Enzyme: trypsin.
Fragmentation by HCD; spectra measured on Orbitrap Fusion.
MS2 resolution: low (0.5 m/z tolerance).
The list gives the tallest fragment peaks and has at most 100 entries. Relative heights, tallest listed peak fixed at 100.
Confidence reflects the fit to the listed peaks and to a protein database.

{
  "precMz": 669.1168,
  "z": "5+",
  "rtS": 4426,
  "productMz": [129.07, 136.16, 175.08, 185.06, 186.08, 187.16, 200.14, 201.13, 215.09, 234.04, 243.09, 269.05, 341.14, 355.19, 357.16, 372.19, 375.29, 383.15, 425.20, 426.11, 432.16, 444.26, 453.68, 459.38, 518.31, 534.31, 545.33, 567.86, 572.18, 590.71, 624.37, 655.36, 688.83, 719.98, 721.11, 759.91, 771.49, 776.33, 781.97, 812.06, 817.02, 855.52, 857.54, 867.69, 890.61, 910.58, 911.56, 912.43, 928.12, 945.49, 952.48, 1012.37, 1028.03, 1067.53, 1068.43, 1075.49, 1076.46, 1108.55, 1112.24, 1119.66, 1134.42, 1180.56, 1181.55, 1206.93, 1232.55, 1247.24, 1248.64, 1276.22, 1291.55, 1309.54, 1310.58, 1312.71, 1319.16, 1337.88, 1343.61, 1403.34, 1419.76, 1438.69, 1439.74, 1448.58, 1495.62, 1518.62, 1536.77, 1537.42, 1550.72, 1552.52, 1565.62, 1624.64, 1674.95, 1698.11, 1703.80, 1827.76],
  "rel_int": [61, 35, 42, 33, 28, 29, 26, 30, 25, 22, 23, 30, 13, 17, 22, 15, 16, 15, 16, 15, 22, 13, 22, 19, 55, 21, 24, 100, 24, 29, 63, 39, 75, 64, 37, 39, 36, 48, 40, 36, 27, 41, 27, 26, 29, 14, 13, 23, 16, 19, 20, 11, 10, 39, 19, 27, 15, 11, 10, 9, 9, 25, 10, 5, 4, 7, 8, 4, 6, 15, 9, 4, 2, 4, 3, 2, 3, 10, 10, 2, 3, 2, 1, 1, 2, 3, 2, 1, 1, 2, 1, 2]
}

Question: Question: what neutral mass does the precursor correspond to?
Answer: Mass (neutral) 3340.548 Da, computed as (m/z − 1.00728) × 5.

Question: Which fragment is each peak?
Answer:
mz,ion
175.08,y1 +R
432.16,y3 +KE
545.33,y4 +L
952.48,y7 +DEY
1067.53,y8 +D
534.31,y8 2+
1180.56,y9 +L
590.71,y9 2+
1309.54,y10 +E
655.36,y10 2+
1438.69,y11 +E
719.98,y11 2+
776.33,y12 2+ +L
812.06,y13 2+ +A
855.52,y14 2+ +S
269.05,b2 +HM
453.68,b9 2+
518.31,b10 2+ +E
1134.42,b11 +V
567.86,b11 2+
624.37,b12 2+ +I
688.83,b13 2+ +E
817.02,b16 2+ +GQA
1291.55,y10-H2O
136.16,imm Y
1068.43,y8 isotope
1181.55,y9 isotope
1310.58,y10 isotope
1439.74,y11 isotope

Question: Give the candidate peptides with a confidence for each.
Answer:
1. HMTADAAAHEVIEGQASALEELDDEYLKER - high

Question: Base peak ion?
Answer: The signal at m/z 567.86 is annotated b11 2+: the first 11 residues (HMTADAAAHEV), charge 2+.

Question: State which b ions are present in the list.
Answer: b2, b9, b10, b11, b12, b13 and b16.

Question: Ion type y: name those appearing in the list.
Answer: y1, y3, y4, y7, y8, y9, y10, y11, y12, y13 and y14.